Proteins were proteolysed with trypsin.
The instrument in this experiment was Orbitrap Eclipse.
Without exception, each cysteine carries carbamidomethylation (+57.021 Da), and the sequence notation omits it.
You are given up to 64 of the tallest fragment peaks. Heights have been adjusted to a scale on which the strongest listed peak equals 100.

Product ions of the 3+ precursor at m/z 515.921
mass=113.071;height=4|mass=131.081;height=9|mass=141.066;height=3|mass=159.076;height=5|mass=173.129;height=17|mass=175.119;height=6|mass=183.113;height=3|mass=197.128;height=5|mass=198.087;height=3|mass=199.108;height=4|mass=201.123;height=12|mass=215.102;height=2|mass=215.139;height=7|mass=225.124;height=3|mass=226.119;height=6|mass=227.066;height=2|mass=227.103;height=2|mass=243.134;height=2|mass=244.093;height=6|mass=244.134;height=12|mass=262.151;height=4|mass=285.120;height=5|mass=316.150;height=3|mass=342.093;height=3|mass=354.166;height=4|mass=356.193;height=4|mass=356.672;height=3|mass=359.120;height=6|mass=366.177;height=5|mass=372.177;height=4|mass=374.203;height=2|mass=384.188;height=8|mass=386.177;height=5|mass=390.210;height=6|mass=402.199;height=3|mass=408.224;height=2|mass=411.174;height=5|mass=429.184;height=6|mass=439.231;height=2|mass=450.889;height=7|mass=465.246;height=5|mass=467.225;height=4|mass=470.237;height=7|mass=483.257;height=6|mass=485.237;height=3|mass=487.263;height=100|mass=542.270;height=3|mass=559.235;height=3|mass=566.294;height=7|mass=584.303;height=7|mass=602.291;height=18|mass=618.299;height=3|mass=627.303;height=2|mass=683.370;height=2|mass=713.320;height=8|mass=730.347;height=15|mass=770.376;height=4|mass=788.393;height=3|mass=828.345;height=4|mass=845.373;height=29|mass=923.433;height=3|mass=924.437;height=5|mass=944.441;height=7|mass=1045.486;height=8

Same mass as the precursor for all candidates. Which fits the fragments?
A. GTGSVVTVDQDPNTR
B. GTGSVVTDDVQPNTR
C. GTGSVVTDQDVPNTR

Answer A: GTGSVVTVDQDPNTR. The b and y ion matches total 11 for A, 8 for B and 8 for C.

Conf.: very high
Fragment annotation: 131.08 a2; 141.07 b2-H2O; 159.08 b2; 173.13 int(VT-CO); 175.12 y1; 183.11 int(VT-H2O); 198.09 b3-H2O; 201.12 int(VT); 215.10 int(VD); 244.09 int(DQ); 244.13 y4++; 285.12 b4-H2O; 316.15 int(TVD); 356.67 y6-H2O++; 359.12 int(DQD); 374.20 a5; 384.19 b5-H2O; 390.21 y3; 402.20 b5; 470.24 y4-NH3; 483.26 b6-H2O; 487.26 y4; 584.30 b7-H2O; 602.29 y5; 683.37 b8-H2O; 713.32 y6-NH3; 730.35 y6; 828.35 y7-NH3; 845.37 y7; 944.44 y8; 1045.49 y9